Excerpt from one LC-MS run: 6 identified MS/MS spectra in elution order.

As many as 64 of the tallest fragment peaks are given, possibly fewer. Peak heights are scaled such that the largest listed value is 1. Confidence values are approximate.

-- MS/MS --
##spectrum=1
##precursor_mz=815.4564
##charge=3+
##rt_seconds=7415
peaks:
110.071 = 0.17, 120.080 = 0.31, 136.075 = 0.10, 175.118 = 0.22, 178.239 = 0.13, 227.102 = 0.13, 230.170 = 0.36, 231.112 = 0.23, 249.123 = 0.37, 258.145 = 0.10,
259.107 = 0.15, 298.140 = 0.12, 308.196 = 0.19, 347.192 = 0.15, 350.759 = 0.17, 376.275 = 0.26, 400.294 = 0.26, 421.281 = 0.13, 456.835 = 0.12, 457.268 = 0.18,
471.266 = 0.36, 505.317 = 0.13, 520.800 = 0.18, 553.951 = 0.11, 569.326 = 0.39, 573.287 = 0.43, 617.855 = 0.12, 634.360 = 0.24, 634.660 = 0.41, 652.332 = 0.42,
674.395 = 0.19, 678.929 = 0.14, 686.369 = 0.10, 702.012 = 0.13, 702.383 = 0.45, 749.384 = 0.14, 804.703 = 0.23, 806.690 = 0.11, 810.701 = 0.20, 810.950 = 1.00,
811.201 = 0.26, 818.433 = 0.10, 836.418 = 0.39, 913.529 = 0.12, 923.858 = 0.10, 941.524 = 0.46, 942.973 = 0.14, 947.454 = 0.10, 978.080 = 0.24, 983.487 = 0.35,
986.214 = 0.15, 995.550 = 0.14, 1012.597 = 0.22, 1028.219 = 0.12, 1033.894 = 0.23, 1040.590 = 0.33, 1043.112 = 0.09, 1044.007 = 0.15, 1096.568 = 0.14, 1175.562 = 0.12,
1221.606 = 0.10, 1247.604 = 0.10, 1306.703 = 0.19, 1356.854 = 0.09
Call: [TMT6plex]-RETVPEVPPLLFSDEEK[TMT6plex] selected as M+1 (very high, 99%)
Chemical formula: C105[13C]8H181N23[15N]2O34; Share of listed intensity explained: 41%; Bond coverage: 11 of 16; Precursor neutral mass: 2443.347 Da (M+1 peak)
Annotation: b6 = 941.524, y10^2+ = 702.383, y5 = 836.418, b8^2+ = 569.326, intact tag = 230.170, b6^2+ = 471.266, y6 = 983.487, b7 = 1040.590, Imm-F = 120.080, y1 = 376.275, y3 = 634.360, a7 = 1012.597, b10^2+ = 674.395, y9 = 1306.703, internal PPL = 308.196, b7^2+ = 520.800, y7 = 1096.568, y4 = 749.384, y2 = 505.317, internal PPLL = 421.281, b9^2+ = 617.855, a6 = 913.529

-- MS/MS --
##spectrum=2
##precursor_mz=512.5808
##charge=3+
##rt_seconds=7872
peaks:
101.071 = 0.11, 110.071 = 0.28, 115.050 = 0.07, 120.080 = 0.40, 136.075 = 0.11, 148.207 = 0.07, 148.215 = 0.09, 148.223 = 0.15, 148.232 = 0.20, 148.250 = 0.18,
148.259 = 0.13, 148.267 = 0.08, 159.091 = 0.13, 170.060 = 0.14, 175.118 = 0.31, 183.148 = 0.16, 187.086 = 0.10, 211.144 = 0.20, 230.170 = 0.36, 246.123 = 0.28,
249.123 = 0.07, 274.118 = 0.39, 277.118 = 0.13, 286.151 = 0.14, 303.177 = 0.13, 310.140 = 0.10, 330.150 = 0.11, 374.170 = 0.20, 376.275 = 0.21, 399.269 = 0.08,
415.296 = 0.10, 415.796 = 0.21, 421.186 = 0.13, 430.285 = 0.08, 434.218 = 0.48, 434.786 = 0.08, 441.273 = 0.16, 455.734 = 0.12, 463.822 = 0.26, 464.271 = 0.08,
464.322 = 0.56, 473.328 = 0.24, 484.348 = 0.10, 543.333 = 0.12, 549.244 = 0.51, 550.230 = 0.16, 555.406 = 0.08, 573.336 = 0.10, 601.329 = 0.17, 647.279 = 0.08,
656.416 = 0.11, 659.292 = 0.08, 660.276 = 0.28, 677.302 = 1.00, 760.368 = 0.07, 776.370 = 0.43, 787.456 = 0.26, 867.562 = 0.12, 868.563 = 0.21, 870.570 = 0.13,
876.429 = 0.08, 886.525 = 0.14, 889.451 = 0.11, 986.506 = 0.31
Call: SWFEPLVQDMQR (very high, 99%)
Chemical formula: C69H102N18O20S; Share of listed intensity explained: 52%; Bond coverage: 10 of 11; Precursor neutral mass: 1534.721 Da
Annotation: y5 = 677.302, y4 = 549.244, y3 = 434.218, y6 = 776.370, Imm-F = 120.080, b2 = 274.118, y1 = 175.118, y8 = 986.506, a2 = 246.123, y5-17 = 660.276, internal FEP = 374.170, internal PL = 211.144, internal PL-28 = 183.148, b4 = 550.230, y2-17 = 286.151, internal FE = 277.118, y2 = 303.177, Imm-W = 159.091, b3 = 421.186, y7 = 889.451, y5-18^2+ = 330.150, Imm-Q = 101.071, b5 = 647.279, y5-18 = 659.292, internal FE-28 = 249.123, b6 = 760.368

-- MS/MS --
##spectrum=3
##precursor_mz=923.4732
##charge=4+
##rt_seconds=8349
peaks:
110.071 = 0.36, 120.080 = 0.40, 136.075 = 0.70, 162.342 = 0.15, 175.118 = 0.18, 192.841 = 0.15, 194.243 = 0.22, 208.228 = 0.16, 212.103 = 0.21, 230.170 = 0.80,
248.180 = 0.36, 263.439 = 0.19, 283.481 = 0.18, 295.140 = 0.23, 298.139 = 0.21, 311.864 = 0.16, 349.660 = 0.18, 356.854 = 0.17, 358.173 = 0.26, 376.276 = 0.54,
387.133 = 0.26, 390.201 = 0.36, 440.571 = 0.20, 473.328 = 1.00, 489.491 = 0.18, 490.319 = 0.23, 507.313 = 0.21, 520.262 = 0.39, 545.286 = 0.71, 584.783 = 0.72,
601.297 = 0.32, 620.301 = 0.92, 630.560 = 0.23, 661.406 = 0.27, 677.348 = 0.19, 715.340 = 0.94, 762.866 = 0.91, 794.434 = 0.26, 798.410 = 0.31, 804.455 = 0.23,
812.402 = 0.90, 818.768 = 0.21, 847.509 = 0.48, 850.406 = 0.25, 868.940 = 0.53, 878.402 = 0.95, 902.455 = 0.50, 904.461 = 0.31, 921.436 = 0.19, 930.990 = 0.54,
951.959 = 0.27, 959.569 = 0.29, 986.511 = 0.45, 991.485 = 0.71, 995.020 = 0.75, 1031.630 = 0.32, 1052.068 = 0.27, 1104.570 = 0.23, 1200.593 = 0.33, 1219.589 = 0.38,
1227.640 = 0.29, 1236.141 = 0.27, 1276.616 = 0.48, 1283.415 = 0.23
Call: [TMT6plex]-C[Carbamidomethyl]PNNYLLDGPNTIQC[Carbamidomethyl]INSQWIGK[TMT6plex]PIC[Carbamidomethyl]R selected as M+1 (very high, 98%)
Chemical formula: C155[13C]8H259N43[15N]2O46S3; Share of listed intensity explained: 40%; Bond coverage: 14 of 26; Precursor neutral mass: 3689.864 Da (M+1 peak)
Annotation: b5 = 878.402, b4 = 715.340, intact tag = 230.170, y14^2+ = 995.020, b6 = 991.485, y4 = 545.286, Imm-Y = 136.075, y13^2+ = 930.990, b9 = 1276.616, y14-17^2+ = 986.511, b8 = 1219.589, b1 = 390.201, b3 = 601.297, y6 = 959.569, y19-17^2+ = 1227.640, y19^2+ = 1236.141, y11^2+ = 794.434, a5 = 850.406, b7 = 1104.570, y1 = 175.118

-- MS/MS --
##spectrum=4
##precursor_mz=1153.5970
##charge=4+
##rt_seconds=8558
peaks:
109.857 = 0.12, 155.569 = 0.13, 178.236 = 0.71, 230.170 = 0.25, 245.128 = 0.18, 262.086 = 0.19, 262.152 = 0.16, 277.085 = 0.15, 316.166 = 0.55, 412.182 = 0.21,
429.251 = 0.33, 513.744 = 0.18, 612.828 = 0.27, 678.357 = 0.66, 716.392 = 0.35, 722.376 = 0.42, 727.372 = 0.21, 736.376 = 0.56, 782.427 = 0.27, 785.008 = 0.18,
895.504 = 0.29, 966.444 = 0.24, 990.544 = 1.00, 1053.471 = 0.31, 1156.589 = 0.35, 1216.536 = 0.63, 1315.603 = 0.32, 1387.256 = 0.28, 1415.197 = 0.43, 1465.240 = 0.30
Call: TC[Carbamidomethyl]PK[TMT6plex]PDDLPFAIVVPVK[TMT6plex]ASYDPGEQIVYSC[Carbamidomethyl]QPGYVSR (high, 90%)
Chemical formula: C203[13C]8H326N48[15N]2O61S2; Share of listed intensity explained: 65%; Bond coverage: 11 of 36; Precursor neutral mass: 4610.359 Da
Annotation: y6 = 678.357, y10 = 1216.536, b11^2+ = 736.376, internal PFA = 316.166, y23^2+ = 1415.197, b4 = 716.392, b8 = 1156.589, internal LPFA = 429.251, y11 = 1315.603, y9 = 1053.471, internal PK[TMT6plex]PDDL = 895.504, internal PK[TMT6plex]PDD = 782.427, intact tag = 230.170, y8 = 966.444, b11-18^2+ = 727.372, internal PGEQ = 412.182, b2 = 262.086, y2-17 = 245.128, b7-17^2+ = 513.744, y2 = 262.152

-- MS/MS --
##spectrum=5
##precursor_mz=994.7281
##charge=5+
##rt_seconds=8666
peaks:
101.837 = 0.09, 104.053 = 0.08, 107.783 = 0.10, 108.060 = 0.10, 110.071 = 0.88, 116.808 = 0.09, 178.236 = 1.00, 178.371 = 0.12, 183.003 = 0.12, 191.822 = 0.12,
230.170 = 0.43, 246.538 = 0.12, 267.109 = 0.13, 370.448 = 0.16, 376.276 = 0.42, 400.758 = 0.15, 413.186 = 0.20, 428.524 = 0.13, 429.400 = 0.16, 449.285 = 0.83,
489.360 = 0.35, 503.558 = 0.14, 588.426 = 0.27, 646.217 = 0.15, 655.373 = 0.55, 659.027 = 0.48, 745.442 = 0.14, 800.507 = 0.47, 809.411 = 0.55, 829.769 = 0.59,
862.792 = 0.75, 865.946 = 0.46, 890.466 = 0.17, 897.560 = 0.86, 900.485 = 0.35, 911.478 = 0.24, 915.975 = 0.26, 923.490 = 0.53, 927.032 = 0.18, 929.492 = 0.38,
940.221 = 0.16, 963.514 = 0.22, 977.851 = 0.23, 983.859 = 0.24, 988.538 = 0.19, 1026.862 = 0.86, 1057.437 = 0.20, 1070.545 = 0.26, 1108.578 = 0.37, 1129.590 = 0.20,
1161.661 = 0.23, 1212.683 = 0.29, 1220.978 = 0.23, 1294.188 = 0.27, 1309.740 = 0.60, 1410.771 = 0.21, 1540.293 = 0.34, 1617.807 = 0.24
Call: [TMT6plex]-ADRQEAVFENLDK[TMT6plex]PGETQVISYEMLHVTPPMSPPDVLK[TMT6plex] selected as M+1 (high, 85%) or [TMT6plex]-ADRQEAVFENLDK[TMT6plex]PGETQ[Deamidated]VISYEMLHVTPPMSPPDVLK[TMT6plex] (very low, 5%)
Chemical formula: C213[13C]12H358N51[15N]3O67S2; Share of listed intensity explained: 61%; Bond coverage: 18 of 37; Precursor neutral mass: 4968.604 Da (M+1 peak)
Annotation, taking the likeliest candidate: Imm-H = 110.071, y6 = 897.560, b23^3+ = 1026.862, y6^2+ = 449.285, b19^3+ = 862.792, y10 = 1309.740, b18^3+ = 829.769, y10^2+ = 655.373, b12^2+ = 809.411, b13^3+ = 659.027, y5 = 800.507, intact tag = 230.170, y1 = 376.276, b21^3+ = 929.492, y2 = 489.360, y9 = 1212.683, y3 = 588.426, b24^3+ = 1070.545, b12 = 1617.807, y36^5+ = 911.478, b22^3+ = 983.859, y11 = 1410.771, internal PPMS = 413.186, b16^2+ = 1129.590, y5^2+ = 400.758, Imm-M = 104.053

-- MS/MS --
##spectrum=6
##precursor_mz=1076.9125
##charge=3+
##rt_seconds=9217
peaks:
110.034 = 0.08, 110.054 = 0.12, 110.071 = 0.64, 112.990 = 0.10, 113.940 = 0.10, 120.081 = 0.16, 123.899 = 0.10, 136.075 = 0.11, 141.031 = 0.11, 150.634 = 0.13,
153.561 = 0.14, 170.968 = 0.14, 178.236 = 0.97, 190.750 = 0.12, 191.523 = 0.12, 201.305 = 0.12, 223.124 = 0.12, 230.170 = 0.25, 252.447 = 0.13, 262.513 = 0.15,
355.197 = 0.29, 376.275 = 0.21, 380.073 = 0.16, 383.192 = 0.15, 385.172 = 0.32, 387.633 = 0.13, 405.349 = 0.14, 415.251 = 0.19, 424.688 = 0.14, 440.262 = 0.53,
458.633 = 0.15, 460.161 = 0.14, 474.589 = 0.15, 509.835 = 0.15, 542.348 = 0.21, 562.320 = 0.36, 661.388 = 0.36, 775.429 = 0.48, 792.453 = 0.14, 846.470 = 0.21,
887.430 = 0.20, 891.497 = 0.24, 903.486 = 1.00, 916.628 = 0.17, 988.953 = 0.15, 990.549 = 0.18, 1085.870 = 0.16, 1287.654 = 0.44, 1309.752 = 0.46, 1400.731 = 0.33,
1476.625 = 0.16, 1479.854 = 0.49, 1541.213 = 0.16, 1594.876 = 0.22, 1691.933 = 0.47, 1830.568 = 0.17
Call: [TMT6plex]-NAFVNQPTADLHPN[Deamidated]GLPSSYTIILLFR (high, 90%)
Chemical formula: C146[13C]4H231N36[15N]O42; Share of listed intensity explained: 51%; Bond coverage: 11 of 26; Precursor neutral mass: 3227.716 Da
Annotation: b6 = 903.486, Imm-H = 110.071, y13 = 1479.854, b5 = 775.429, y15 = 1691.933, y11 = 1309.752, b10 = 1287.654, b3 = 562.320, b4 = 661.388, b11 = 1400.731, internal PTAD = 385.172, internal GLPS = 355.197, intact tag = 230.170, y14 = 1594.876, y15^2+ = 846.470, b2 = 415.251, Imm-F = 120.081, internal PN[Deamidated]GL = 383.192, Imm-Y = 136.075

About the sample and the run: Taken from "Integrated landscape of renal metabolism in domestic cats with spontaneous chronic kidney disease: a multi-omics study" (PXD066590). Source species: Felis catus. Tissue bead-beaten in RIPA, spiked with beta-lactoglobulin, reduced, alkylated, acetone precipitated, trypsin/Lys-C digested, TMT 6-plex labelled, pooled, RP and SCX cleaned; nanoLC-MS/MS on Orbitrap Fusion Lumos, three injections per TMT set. Recorded for this sample: material: kidney medulla. Proteins were cut into peptides with trypsin. Data acquired on Orbitrap Fusion Lumos.